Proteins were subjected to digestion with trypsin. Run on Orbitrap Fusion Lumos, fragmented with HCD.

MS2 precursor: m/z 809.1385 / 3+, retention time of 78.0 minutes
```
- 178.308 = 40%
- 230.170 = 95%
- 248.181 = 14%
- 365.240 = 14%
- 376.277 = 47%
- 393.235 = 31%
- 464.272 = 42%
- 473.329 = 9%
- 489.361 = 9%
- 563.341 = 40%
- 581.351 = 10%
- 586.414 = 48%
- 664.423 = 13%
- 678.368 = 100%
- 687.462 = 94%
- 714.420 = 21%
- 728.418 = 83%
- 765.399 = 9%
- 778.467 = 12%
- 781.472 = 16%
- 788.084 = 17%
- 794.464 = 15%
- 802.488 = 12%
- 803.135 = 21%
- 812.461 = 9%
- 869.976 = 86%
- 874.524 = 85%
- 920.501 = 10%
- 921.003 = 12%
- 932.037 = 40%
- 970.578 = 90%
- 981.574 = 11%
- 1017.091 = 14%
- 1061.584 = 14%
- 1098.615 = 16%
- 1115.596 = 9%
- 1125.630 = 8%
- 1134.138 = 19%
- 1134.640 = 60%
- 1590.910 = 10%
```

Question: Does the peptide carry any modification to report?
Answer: Yes, list a TMT 6/10/11-plex tag on the N-terminus, deamidation on N4, a TMT 6/10/11-plex tag on K9 and a TMT 6/10/11-plex tag on K16.

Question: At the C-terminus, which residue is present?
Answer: The residue is lysine (K).

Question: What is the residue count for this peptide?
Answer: Peptide length = 16 residues.

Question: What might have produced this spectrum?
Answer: (tmt)-YAVN(deam)SVSFK(tmt)PADTPLK(tmt) (0.99)

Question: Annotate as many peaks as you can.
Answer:
* 376.277 = y1 +K(tmt)
* 489.361 = y2 +L
* 586.414 = y3 +P
* 687.462 = y4 +T
* 802.488 = y5 +D
* 970.578 = y7 +PA
* 664.423 = y8^2+ +K(tmt)
* 781.472 = y10^2+ +SF
* 874.524 = y12^2+ +SV
* 932.037 = y13^2+ +N(deam)
* 981.574 = y14^2+ +V
* 1017.091 = y15^2+ +A
* 393.235 = b1 +(tmt)-Y
* 464.272 = b2 +A
* 563.341 = b3 +V
* 678.368 = b4 +N(deam)
* 765.399 = b5 +S
* 728.418 = b9^2+
* 812.461 = b11^2+ +PA
* 869.976 = b12^2+ +D
* 920.501 = b13^2+ +T
* 365.240 = a1
* 803.135 = p-H2O^3+
* 230.170 = cleaved tag
* 921.003 = b13^2+ 13C

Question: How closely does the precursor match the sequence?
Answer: Using the theoretical m/z of 809.1364, one obtains an error of +2.6 ppm.

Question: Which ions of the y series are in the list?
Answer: y1, y2, y3, y4, y5, y7, y8, y10, y12, y13, y14 and y15.